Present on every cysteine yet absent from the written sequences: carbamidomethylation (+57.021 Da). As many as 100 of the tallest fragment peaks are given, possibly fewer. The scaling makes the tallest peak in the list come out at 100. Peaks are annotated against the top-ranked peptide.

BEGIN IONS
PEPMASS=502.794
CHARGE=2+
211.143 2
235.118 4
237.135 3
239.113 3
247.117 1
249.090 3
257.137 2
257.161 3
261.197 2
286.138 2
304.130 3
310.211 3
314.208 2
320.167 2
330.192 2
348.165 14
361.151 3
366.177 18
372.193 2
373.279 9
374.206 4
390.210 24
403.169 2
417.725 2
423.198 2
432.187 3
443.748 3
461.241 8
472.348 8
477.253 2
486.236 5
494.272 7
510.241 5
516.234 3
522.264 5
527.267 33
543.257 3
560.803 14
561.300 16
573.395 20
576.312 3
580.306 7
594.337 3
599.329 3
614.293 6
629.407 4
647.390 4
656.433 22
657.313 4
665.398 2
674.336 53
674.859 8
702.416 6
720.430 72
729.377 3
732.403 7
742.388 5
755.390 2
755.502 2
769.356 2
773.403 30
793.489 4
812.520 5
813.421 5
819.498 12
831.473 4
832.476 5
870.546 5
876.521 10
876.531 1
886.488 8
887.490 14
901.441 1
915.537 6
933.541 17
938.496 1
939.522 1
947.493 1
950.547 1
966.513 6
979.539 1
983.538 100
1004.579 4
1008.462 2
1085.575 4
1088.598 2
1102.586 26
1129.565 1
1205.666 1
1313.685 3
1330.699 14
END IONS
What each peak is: 373.279: y3+, 472.348: y4+, 573.395: y5+, 720.430: y6+, 819.498: y7+, 876.521: y8+, 933.541: y9+, 432.187: b5+, 656.433: y6-CH4SO+, 702.416: y6-H2O+, 755.502: y7-CH4SO+, 812.520: y8-CH4SO+, 915.537: y9-H2O+, 614.293: b7-H2O+, 1004.579: prec+, 304.130: internal GVM(+15.99), 314.208: internal TVL, 361.151: internal GGVM(+15.99), 461.241: internal M(+15.99)TVL
Matches:
1. AGGVM(+15.99)TVLIK, almost certain
Chemical formula: C44H81N11O13S
Share of listed intensity explained: 28%
Bonds covered: 7 of 9
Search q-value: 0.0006
Peptide ends: one end was not made by the enzyme
Stretches of unproven order: L8-K10

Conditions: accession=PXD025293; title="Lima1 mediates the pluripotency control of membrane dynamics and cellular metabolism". The sample material stems from Mus musculus. Sample details: treatment: proximity-dependent biotinylation of Lima1 interactors; extract: anti-biotin antibody enrichment of biotinylated peptides. Proteolysis: trypsin. Acquisition instrument: timsTOF Pro. The software merged each recognised isotope cluster into one peak at charge 1.